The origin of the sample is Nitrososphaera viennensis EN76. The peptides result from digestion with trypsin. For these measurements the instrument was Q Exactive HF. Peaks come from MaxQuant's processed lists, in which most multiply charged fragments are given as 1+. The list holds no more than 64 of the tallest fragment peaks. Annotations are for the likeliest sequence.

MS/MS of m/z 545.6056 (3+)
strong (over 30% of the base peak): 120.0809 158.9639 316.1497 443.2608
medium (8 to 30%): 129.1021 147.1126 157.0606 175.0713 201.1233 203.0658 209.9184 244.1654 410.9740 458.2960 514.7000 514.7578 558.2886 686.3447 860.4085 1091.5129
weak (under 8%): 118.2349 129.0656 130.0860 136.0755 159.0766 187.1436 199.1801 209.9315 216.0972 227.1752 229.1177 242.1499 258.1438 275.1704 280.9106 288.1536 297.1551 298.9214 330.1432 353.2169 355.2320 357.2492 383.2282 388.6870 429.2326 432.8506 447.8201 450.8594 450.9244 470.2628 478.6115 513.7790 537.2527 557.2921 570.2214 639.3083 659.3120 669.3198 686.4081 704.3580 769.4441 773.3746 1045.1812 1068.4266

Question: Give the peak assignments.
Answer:
147.11 y(1)+ +K
275.17 y(2)+ +Q
443.26 y(4)+ +PA
558.29 y(5)+ +D
686.34 y(6)+ +Q
773.37 y(7)+ +S
860.41 y(8)+ +S
203.07 b(2)+ +SD
316.15 b(3)+ +L
429.23 b(4)+ +I
557.29 b(5)+ +Q
704.36 b(6)+ +F
129.10 y(1)-H2O+
130.09 y(1)-NH3+
258.14 y(2)-NH3+
669.32 y(6)-NH3+
175.07 a(2)+
288.15 a(3)+
297.16 int PAQ
355.23 int LIQ
470.26 int DLIQ
120.08 F immonium

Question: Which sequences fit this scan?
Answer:
1) SDLIQFASSQDPAQK (prob. 99%)

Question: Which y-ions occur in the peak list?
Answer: y1, y2, y4, y5, y6, y7 and y8.